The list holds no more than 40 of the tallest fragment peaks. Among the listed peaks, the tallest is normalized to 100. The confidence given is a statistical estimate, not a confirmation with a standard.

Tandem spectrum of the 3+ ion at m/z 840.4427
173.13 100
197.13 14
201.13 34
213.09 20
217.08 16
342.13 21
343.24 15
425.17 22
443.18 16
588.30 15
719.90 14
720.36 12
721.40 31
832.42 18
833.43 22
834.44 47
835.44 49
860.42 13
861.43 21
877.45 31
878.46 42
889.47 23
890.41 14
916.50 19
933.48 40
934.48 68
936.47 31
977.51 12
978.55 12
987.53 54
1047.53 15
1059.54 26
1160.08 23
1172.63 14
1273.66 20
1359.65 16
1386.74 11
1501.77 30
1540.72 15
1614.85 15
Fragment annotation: y(3) +PVK 343.24, y(9) 1059.54, y(10) +L 1172.63, y(11) +T 1273.66, y(12) +L 1386.74, y(13) +D 1501.77, y(14) +I 1614.85, y(15)++ +Y 889.47, y(17)++ +PV 987.53, y(20)++ +TDE 1160.08, b(2) +TV 201.13, a(2) 173.13, precursor-H2O+++ 834.44, int PV 197.13, int TD 217.08, int DEP 342.13, int PVYID 588.30
Sequence: TVTDEPVYIDLTLSENKEEPVK
Match confidence: 90%
Molecular formula: C111H179N25O41; Calculated monoisotopic mass: 2518.2690 Da; Explained intensity: 46%; Cleavages seen: 10 of 21; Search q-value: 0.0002; Source protein: WD repeat-containing protein 43 (WDR43, Q15061); Location: 265-286

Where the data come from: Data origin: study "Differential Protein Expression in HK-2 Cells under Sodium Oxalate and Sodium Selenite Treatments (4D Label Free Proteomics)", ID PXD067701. Sample organism: Homo sapiens. Sample conditions: strain: HK-2; material: cells; treatment: sodium oxalate. Digestion was done with trypsin. The measurements used Q Exactive as the mass spectrometer and HCD for fragmentation.